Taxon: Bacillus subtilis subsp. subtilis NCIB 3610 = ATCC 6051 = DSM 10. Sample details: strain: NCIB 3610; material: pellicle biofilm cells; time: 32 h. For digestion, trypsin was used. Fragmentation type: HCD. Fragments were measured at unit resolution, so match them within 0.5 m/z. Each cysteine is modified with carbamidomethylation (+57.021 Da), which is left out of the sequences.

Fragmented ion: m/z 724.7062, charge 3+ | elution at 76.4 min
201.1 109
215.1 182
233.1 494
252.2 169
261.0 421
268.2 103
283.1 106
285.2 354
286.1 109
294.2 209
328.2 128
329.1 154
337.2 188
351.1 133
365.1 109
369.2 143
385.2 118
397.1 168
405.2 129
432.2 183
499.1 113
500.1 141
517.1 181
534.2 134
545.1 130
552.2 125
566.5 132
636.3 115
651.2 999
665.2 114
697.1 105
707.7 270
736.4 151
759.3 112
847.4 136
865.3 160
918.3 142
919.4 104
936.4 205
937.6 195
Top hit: MENGIVDLPAT(-18.01)LAEALEEFK
Chance of being right: 80%
Next best: something unlisted (20%)
Measured neutral mass: 2171.097 Da
Fragment ions:
294.2  y2
552.2  y4
665.2  y5
736.4  y6
865.3  y7
936.4  y8
651.2  y12²⁺
707.7  y13²⁺
261.0  b2
432.2  b4
545.1  b5
759.3  b7
405.2  y3-H2O
534.2  y4-H2O
847.4  y7-H2O
918.3  y8-H2O
233.1  a2
919.4  y8-H2O isotope